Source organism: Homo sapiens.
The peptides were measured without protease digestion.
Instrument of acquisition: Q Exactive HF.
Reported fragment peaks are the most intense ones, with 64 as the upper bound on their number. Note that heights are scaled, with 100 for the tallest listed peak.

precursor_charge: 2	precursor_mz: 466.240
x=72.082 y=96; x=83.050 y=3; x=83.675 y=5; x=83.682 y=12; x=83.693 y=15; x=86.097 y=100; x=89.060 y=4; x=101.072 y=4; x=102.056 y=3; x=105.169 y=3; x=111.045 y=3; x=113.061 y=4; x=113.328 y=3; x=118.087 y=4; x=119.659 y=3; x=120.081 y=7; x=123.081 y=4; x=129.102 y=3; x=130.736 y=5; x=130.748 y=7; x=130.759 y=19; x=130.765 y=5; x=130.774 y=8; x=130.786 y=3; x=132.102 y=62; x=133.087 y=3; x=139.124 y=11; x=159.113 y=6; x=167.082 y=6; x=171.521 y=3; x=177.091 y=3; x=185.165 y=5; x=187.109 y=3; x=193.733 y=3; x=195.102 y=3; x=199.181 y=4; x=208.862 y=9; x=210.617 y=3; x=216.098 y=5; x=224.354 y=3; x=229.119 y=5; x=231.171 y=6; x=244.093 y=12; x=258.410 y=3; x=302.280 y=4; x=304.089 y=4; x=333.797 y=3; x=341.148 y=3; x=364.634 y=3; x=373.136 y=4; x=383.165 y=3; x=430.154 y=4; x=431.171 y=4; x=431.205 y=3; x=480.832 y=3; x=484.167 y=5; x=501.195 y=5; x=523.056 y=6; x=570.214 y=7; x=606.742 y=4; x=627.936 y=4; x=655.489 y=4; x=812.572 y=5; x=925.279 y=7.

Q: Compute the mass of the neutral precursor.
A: 930.465 Da, calculated as (m/z − 1.00728) × 2.

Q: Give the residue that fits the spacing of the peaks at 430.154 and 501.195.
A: Peak-to-peak difference 71.041; matches alanine (A), residue mass 71.037.

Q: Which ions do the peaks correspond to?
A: 72.08 is V immonium, 86.10 is L/I immonium, 102.06 is E immonium, 132.10 is y1, 159.11 is int(SV-CO), 187.11 is int(SV), 216.10 is a2, 231.17 is y2, 244.09 is b2, 373.14 is b3, 430.15 is b4, 484.17 is b5-NH3, 501.20 is b5

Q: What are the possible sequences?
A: NEEGALSVL (very strong)

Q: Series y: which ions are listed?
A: y1 and y2.

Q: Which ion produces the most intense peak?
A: m/z 86.097 corresponds to L/I immonium, i.e. the immonium ion of leucine or isoleucine.

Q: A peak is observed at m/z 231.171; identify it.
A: m/z 231.171 is y2: the last 2 residues (VL), charge 1+.